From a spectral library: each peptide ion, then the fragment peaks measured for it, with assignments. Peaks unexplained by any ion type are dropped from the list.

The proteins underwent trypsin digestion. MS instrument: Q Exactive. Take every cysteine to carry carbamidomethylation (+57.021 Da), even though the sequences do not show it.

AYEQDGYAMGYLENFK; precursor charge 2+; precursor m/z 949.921
102.06 7 E immonium
104.05 8 M immonium
120.08 15 F immonium
129.10 19 y1-H2O
130.09 5 y1-NH3
136.08 100 Y immonium
147.11 17 y1
207.11 65 a2
215.14 4 LE-CO internal
221.09 7 GY internal
235.11 26 b2
243.13 4 LE internal
244.09 7 QD internal
265.12 4 YE-CO internal
277.16 3 y2-NH3
293.11 5 YE internal
294.18 8 y2
336.12 4 DGY internal
357.18 3 LEN internal
364.15 6 b3
391.20 4 y3-NH3
408.22 10 y3
519.26 5 y4-H2O
537.27 17 y4
650.36 12 y5
870.43 17 y7
1001.49 6 y8
1072.51 5 y9
Match probability: 0.99

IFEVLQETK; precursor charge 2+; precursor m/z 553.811
101.07 5 Q immonium
102.06 48 E immonium
120.08 100 F immonium
129.10 24 y1-H2O
130.09 12 y1-NH3
147.11 24 y1
233.17 18 a2
248.16 5 y2
618.34 9 y5
846.46 8 y7
Match probability: 0.95

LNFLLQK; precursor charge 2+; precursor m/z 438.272
101.07 22 Q immonium
120.08 70 F immonium
129.10 67 y1-H2O
130.09 32 y1-NH3
147.11 51 y1
199.18 17 LL-CO internal
200.14 19 a2
211.11 49 b2-NH3
227.18 9 LL internal
228.13 71 b2
233.17 50 FL-CO internal
234.12 32 NF-CO internal
242.15 47 LQ internal
257.16 69 y2-H2O
258.14 100 y2-NH3
261.16 65 FL internal
262.12 43 NF internal
275.17 52 y2
357.19 9 b3-H2O
358.18 33 b3-NH3
374.25 4 FLL internal
375.20 92 b3
388.26 85 y3
471.26 6 b4-NH3
501.34 41 y4
648.41 42 y5
745.42 22 y6-NH3
762.45 29 y6
Match probability: 0.99